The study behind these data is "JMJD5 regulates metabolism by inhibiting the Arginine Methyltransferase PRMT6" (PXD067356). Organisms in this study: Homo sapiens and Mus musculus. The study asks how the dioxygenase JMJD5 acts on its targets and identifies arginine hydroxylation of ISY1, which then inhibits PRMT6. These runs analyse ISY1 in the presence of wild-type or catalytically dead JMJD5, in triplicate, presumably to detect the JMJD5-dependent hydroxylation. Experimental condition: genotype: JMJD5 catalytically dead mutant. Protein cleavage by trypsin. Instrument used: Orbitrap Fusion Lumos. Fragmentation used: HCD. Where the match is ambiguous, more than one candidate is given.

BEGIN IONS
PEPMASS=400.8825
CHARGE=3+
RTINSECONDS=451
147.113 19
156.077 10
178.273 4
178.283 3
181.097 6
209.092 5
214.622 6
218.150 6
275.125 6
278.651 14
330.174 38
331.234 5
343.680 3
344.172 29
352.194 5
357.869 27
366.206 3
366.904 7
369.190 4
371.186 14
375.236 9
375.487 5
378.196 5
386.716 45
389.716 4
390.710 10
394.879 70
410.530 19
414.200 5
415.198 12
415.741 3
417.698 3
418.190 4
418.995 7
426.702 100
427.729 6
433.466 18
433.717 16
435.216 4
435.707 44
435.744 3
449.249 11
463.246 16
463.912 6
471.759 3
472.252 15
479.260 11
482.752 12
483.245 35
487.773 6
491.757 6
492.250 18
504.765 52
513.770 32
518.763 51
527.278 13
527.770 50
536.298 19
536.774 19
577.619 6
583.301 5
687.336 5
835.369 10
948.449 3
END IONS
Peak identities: 147.11 [y1], 209.09 [b2-H2O], 218.15 [y2], 331.23 [y3], 357.87 [y9+++], 366.21 [y6++], 369.19 [b6-H2O++], 378.20 [b6++], 394.88 [precursor-H2O+++], 426.70 [b7-H2O++], 435.71 [b7++], 435.74 [y7-NH3++], 479.26 [y8-NH3++], 483.25 [b8-H2O++], 487.77 [y8++], 492.25 [b8++], 518.76 [b9-H2O++], 527.77 [b9++], 536.30 [y9++]
Sequence: EPSRERDIAK
Match confidence: 0.99
Mods: none
Formula: C49H85N17O18
Theoretical neutral mass: 1199.6258 Da
Explained intensity: 48%
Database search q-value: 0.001
Measured neutral mass: 1199.626 Da